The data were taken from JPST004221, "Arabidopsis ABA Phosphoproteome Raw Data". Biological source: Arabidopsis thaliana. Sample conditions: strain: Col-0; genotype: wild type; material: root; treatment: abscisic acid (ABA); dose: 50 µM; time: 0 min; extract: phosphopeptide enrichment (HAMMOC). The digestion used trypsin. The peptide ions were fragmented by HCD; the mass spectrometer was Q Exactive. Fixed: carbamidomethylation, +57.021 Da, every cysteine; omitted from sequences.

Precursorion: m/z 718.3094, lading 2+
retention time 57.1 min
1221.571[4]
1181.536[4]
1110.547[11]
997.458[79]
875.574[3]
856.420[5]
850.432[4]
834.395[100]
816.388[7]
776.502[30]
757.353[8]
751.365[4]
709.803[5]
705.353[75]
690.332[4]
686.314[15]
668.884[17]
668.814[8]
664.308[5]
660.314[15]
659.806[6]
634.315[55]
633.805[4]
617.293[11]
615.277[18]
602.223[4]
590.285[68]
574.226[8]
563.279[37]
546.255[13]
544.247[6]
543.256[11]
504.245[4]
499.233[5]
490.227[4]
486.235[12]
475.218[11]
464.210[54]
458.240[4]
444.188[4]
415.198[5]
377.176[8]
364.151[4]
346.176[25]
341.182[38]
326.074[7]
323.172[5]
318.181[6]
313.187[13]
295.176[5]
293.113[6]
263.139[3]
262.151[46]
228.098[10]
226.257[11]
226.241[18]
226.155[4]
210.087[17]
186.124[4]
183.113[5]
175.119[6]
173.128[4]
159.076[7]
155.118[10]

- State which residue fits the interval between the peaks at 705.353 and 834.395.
  The two peaks differ by 129.042; this matches glutamate (E), residue mass 129.043.

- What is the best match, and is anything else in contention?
  ASS(+79.97)LYEAAVSDSR
How sure: very strong, 98%
Could also be: none in contention

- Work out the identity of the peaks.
  834.395 is y8, 997.458 is y9, 705.353 is y7, 590.285 is y11-H3PO4^2, 634.315 is y6, 464.210 is y4, 262.151 is y2, 341.182 is b4-H3PO4, 563.279 is y5, 546.255 is y5-NH3, 1110.547 is y10, 617.293 is y6-NH3, 228.098 is b3-H3PO4, 377.176 is y3, 574.226 is a5, 816.388 is y8-H2O, 326.074 is b3, 159.076 is b2, 175.119 is y1, 293.113 is internal YE, 499.233 is y9^2, 364.151 is internal YEA, 504.245 is b5-H3PO4, 602.223 is b5, 633.805 is y12-H3PO4^2, 490.227 is y9-H2O^2

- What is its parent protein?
  Kinesin-like protein KIN-5D (KIN5D, Q9LZU5), residues 1039 to 1051 (shared; other genes: 4).

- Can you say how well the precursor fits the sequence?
  Theoretical m/z = 718.3087, thus error = +1.0 ppm.

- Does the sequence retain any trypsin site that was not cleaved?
  No missed cleavages.

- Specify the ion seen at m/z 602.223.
  The ion b5 gives the peak at m/z 602.223; it corresponds to the first 5 residues (ASSLY), charge 1+.